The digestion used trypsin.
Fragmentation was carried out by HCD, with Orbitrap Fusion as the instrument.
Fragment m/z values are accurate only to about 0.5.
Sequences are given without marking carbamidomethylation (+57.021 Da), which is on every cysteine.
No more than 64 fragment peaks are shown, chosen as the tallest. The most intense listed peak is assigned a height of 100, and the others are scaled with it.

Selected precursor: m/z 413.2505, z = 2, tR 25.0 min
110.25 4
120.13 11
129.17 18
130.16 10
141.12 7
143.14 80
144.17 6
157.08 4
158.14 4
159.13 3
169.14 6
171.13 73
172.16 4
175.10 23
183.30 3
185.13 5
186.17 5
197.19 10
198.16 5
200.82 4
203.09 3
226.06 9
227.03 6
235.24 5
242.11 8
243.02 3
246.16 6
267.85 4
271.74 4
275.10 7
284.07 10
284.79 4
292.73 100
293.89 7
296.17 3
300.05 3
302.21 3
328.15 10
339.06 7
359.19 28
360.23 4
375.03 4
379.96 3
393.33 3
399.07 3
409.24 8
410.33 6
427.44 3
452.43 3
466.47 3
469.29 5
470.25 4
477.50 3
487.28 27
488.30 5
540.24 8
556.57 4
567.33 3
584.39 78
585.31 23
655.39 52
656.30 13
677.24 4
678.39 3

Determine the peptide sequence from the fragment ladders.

Neutral mass 824.486 Da (precursor m/z 413.2505, 2+).

y ladder from the C-terminus, baseline water + proton = 19.018:
y1 175.10: +156.08 = R
y2 246.16: +71.06 = A
y3 359.19: +113.03 = L/I
y4 487.28: +128.09 = K/Q
y5 584.39: +97.11 = P
y6 655.39: +71.00 = A
What remains between the final y ion and the whole peptide (MH+)? 170.10 = a gap that may be A + V, or G + L/I (this step gives no order)

b series, reading in from the N-terminus, initial value a proton (1.007):
b2 171.13: +170.12 = a gap that may be A + V, or G + L/I (this step gives no order)
b3 242.11: +70.98 = A

From these steps alone: <170.12>AP(K/Q)LAR. I and L are not distinguished.

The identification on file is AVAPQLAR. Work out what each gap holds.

170.12 Da is AV, whose residues add up to 170.106.
Its calculated mass is 824.487 Da, and the precursor gives 824.486.

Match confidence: 99%
Labelled peaks: 175.10 y1+; 246.16 y2+; 359.19 y3+; 487.28 y4+; 584.39 y5+; 292.73 y5++; 655.39 y6+; 328.15 y6++; 171.13 b2+; 242.11 b3+; 157.08 y1-H2O+; 567.33 y5-NH3+; 143.14 a2+; 360.23 y3+ isotope; 488.30 y4+ isotope; 585.31 y5+ isotope; 656.30 y6+ isotope